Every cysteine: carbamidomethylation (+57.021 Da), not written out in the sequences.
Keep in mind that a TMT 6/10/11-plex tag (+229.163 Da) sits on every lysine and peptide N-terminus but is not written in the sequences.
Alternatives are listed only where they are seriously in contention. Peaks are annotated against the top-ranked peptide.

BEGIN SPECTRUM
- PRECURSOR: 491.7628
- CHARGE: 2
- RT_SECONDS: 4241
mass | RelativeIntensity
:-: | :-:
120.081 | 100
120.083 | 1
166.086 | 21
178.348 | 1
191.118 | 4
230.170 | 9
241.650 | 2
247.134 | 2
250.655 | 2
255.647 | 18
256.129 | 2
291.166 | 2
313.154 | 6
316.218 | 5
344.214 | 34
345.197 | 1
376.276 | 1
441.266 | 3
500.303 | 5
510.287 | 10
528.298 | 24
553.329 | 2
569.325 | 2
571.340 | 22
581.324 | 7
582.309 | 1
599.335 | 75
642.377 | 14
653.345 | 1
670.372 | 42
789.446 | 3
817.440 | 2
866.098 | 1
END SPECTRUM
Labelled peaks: 166.086 -> y(1) +F | 313.154 -> y(2) +F | 344.214 -> b(1) +N | 441.266 -> b(2) +P | 528.298 -> b(3) +S | 599.335 -> b(4) +A | 670.372 -> b(5) +A | 817.440 -> b(6) +F | 510.287 -> b(3)-18 | 581.324 -> b(4)-18 | 582.309 -> b(4)-17 | 653.345 -> b(5)-17 | 316.218 -> a(1) | 500.303 -> a(3) | 571.340 -> a(4) | 642.377 -> a(5) | 789.446 -> a(6) | 256.129 -> internal PSA | 120.081 -> immonium F | 230.170 -> whole tag
Plausible peptides:
- NPSAAFF (confidence 99%)
Modifications: only the fixed ones
Calculated mass: 981.5123 Da
Error: -1.2 ppm
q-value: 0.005
Measured neutral mass: 981.511 Da
Order not shown by the fragments: none

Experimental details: Organisms in this study: Homo sapiens and Mus musculus. Experimental condition: material: patient-derived xenograft tumor; clinical group: ER-positive breast cancer; fraction: 04. Peptides were produced with trypsin as the protease. MS2 spectra: HCD, acquired on LTQ Orbitrap.